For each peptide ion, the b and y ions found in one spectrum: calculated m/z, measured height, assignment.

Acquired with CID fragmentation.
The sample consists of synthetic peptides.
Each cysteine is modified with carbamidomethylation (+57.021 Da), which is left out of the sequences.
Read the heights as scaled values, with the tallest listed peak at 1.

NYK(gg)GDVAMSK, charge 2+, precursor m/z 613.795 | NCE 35
234.145: 0.08 "y2+"
278.114: 0.05 "b2+"
365.185: 0.09 "y3+"
436.222: 0.15 "y4+"
475.242: 0.29 "y8++"
520.251: 0.47 "b3+"
535.291: 0.14 "y5+"
556.774: 0.81 "y9++"
577.273: 0.06 "b4+"
650.318: 0.05 "y6+"
692.300: 0.06 "b5+"
707.339: 1.00 "y7+"
791.368: 0.06 "b6+"
862.405: 0.04 "b7+"
949.477: 0.39 "y8+"
993.446: 0.09 "b8+"
1080.478: 0.04 "b9+"

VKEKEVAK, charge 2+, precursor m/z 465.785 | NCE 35
147.113: 0.15 "y1+"
218.150: 0.72 "y2+"
228.171: 0.19 "b2+"
243.158: 0.04 "b4++"
307.679: 0.04 "b5++"
317.218: 1.00 "y3+"
352.203: 0.11 "y6++"
357.213: 0.04 "b3+"
392.732: 0.09 "b7++"
416.250: 0.25 "y7++"
446.261: 0.17 "y4+"
614.351: 0.62 "b5+"
703.398: 0.02 "y6+"
713.419: 0.83 "b6+"
784.456: 0.45 "b7+"

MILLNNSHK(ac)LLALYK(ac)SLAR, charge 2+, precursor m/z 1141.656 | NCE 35
358.216: 0.07 "b3+"
359.240: 0.03 "y3+"
446.272: 0.10 "y4+"
471.300: 0.03 "b4+"
585.343: 0.04 "b5+"
603.837: 0.02 "b10++"
616.378: 0.18 "y5+"
660.379: 0.03 "b11++"
680.422: 0.02 "y11++"
695.897: 0.02 "b12++"
699.386: 0.05 "b6+"
748.951: 0.12 "y12++"
752.439: 0.04 "b13++"
779.441: 0.54 "y6+"
786.418: 0.09 "b7+"
792.467: 0.08 "y13++"
849.489: 0.15 "y14++"
892.525: 0.39 "y7+"
906.510: 0.27 "y15++"
919.024: 0.07 "b15++"
923.477: 0.16 "b8+"
962.540: 0.31 "b16++"
963.562: 1.00 "y8+"
1019.594: 0.51 "y17++"
1054.600: 0.03 "b18++"
1076.136: 0.11 "y18++"
1076.646: 0.85 "y9+"
1093.582: 0.39 "b9+"
1189.730: 0.89 "y10+"
1206.666: 0.43 "b10+"
1319.750: 0.43 "b11+"
1359.836: 0.56 "y11+"
1390.787: 0.33 "b12+"
1496.895: 0.42 "y12+"
1503.872: 0.32 "b13+"
1583.927: 0.22 "y13+"
1666.935: 0.09 "b14+"
1697.970: 0.23 "y14+"
1812.013: 0.26 "y15+"
1837.040: 0.11 "b15+"
1924.073: 0.04 "b16+"
1925.097: 0.03 "y16+"

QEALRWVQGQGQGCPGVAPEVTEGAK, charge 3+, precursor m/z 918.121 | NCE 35
329.146: 0.01 "b3+"
415.716: 0.01 "y8++"
442.230: 0.01 "b4+"
505.262: 0.06 "y5+"
506.272: 0.02 "b8++"
529.280: 0.01 "y11++"
534.783: 0.02 "b9++"
577.806: 0.27 "y12++"
598.331: 0.06 "b5+"
604.330: 0.03 "y6+"
627.323: 0.04 "b11++"
657.822: 0.06 "y13++"
686.332: 0.01 "y14++"
691.352: 0.19 "b12++"
719.863: 0.07 "b13++"
733.373: 0.03 "y7+"
750.362: 0.04 "y15++"
778.872: 0.16 "y16++"
784.410: 0.04 "b6+"
799.878: 0.59 "b14++"
830.425: 0.51 "y8+"
842.902: 0.08 "y17++"
848.405: 0.06 "b15++"
871.412: 0.36 "y18++"
876.915: 0.07 "b16++"
883.478: 0.21 "b7+"
901.463: 0.70 "y9+"
926.450: 0.04 "b17++"
935.442: 0.06 "y19++"
961.968: 0.21 "b18++"
984.976: 0.04 "y20++"
1000.531: 0.06 "y10+"
1010.495: 0.05 "b19++"
1011.537: 0.25 "b8+"
1057.552: 0.07 "y11+"
1068.558: 0.04 "b9+"
1075.016: 0.03 "b20++"
1078.016: 0.04 "y21++"
1124.550: 0.04 "b21++"
1154.605: 1.00 "y12+"
1156.066: 0.54 "y22++"
1175.074: 0.03 "b22++"
1196.617: 0.14 "b10+"
1212.608: 0.03 "y23++"
1239.595: 0.03 "b23++"
1248.127: 0.05 "y24++"
1253.639: 0.03 "b11+"
1303.624: 0.05 "b25++"
1312.648: 0.02 "y25++"
1314.636: 0.05 "y13+"
1371.657: 0.11 "y14+"
1381.697: 0.04 "b12+"
1438.719: 0.03 "b13+"
1556.737: 0.02 "y16+"
1598.749: 0.08 "b14+"

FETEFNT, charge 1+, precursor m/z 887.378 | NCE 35
277.118: 0.10 "b2+"
378.166: 0.39 "b3+"
381.177: 0.16 "y3+"
507.209: 0.28 "b4+"
510.219: 0.12 "y4+"
611.267: 0.38 "y5+"
654.277: 0.82 "b5+"
768.320: 1.00 "b6+"

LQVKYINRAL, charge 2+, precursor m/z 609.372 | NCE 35
242.150: 0.40 "b2+"
341.218: 0.16 "b3+"
359.240: 0.04 "y3+"
373.234: 0.02 "b6++"
430.255: 0.03 "b7++"
439.266: 0.07 "y7++"
469.313: 0.03 "b4+"
473.283: 0.20 "y4+"
488.801: 0.50 "y8++"
508.306: 0.21 "b8++"
543.825: 0.58 "b9++"
552.830: 0.36 "y9++"
586.367: 0.51 "y5+"
632.377: 0.13 "b5+"
745.461: 0.07 "b6+"
749.430: 1.00 "y6+"
859.504: 0.03 "b7+"
877.525: 0.55 "y7+"
976.594: 0.51 "y8+"
1086.642: 0.03 "b9+"

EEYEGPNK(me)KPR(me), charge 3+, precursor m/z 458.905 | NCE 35
259.092: 0.04 "b2+"
278.700: 0.01 "y4++"
286.187: 0.05 "y2+"
384.248: 0.05 "y6++"
412.759: 1.00 "y7++"
414.282: 0.01 "y3+"
422.156: 0.02 "b3+"
477.280: 0.22 "y8++"
551.198: 0.02 "b4+"
558.812: 0.57 "y9++"
623.333: 0.03 "y10++"

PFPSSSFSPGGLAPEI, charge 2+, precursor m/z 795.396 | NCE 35
358.197: 0.49 "y3+"
429.234: 0.21 "y4+"
516.245: 0.03 "b5+"
603.277: 0.01 "b6+"
656.361: 0.02 "y7+"
750.346: 0.02 "b7+"
753.414: 0.39 "y8+"
837.378: 0.30 "b8+"
840.446: 0.05 "y9+"
987.515: 0.01 "y10+"
991.452: 0.02 "b10+"
1048.473: 0.03 "b11+"
1074.547: 0.01 "y11+"
1161.579: 0.36 "y12+"
1232.595: 1.00 "b13+"

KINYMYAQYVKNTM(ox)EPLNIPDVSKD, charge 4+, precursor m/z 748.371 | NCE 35
262.140: 0.01 "y2+"
330.664: 0.09 "y6++"
349.172: 0.05 "y3+"
387.206: 0.01 "y7++"
448.240: 0.02 "y4+"
549.295: 0.12 "y10++"
563.267: 0.01 "y5+"
588.281: 0.04 "b9++"
588.953: 0.03 "b14+++"
613.817: 0.01 "y11++"
631.967: 0.06 "b15+++"
637.816: 0.03 "b10++"
650.333: 0.02 "b5+"
660.320: 0.54 "y6+"
664.318: 0.11 "b16+++"
687.334: 0.02 "y12++"
702.013: 0.08 "b17+++"
703.017: 0.03 "y18+++"
726.696: 0.03 "y19+++"
740.027: 0.02 "b18+++"
773.404: 0.06 "y7+"
777.722: 1.00 "b19+++"
809.408: 0.02 "b13++"
810.073: 0.02 "b20+++"
813.396: 0.03 "b6+"
848.415: 0.02 "b21+++"
858.927: 0.02 "y15++"
882.926: 0.11 "b14++"
884.433: 0.04 "b7+"
887.447: 0.13 "y8+"
908.461: 0.04 "y16++"
910.449: 0.07 "b23+++"
947.447: 0.42 "b15++"
953.147: 0.04 "b24+++"
989.993: 0.01 "y17++"
1000.531: 0.02 "y9+"
1012.492: 0.03 "b8+"
1052.516: 0.08 "b17++"
1054.022: 0.03 "y18++"
1097.584: 0.04 "y10+"
1109.537: 0.11 "b18++"
1166.079: 0.22 "b19++"
1274.624: 0.01 "b10+"

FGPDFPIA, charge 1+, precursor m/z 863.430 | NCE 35
300.192: 0.10 "y3+"
417.177: 0.10 "b4+"
447.260: 0.14 "y4+"
564.245: 1.00 "b5+"
659.340: 0.38 "y6+"
661.298: 0.13 "b6+"
774.382: 0.47 "b7+"